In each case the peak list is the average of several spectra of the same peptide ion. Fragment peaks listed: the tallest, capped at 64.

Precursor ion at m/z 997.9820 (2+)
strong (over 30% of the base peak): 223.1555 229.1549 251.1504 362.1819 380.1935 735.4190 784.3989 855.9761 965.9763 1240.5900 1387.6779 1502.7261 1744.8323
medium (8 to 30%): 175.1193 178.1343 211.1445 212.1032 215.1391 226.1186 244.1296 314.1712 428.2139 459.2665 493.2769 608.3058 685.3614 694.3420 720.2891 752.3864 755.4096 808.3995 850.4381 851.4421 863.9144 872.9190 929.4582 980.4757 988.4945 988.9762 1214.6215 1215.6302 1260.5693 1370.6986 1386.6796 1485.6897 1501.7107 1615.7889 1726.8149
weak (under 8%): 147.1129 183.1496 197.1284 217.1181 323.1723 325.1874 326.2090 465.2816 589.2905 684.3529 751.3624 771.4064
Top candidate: HIEIN[+0.9840]GDN[+0.9840]LHDYLGVQR
Confidence in the match: 0.99
Other possibilities: none in contention
PTMs: deamidation on N5 and deamidation on N8; Calculated mass: 1993.9494 Da; Taxon: Escherichia coli
Assigned peaks: 1502.7261: y13 | 223.1555: a2 | 251.1504: b2 | 1744.8323: y15 | 1387.6779: y12 | 362.1819: b3-H2O | 380.1935: b3 | 735.4190: y6 | 1615.7889: y14 | 988.9762: precursor-H2O^2+ | 1215.6302: y10 | 493.2769: b4 | 608.3058: b5 | 872.9190: y15^2+ | 929.4582: y16^2+ | 175.1193: y1 | 459.2665: y4 | 808.3995: y14^2+ | 863.9144: y15-H2O^2+ | 850.4381: y7 | 1726.8149: y15-H2O | 694.3420: y12^2+ | 1485.6897: y13-NH3 | 1260.5693: b11 | 465.2816: a4

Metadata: Sample from Escherichia coli. Tandem mass spectra were obtained by HCD.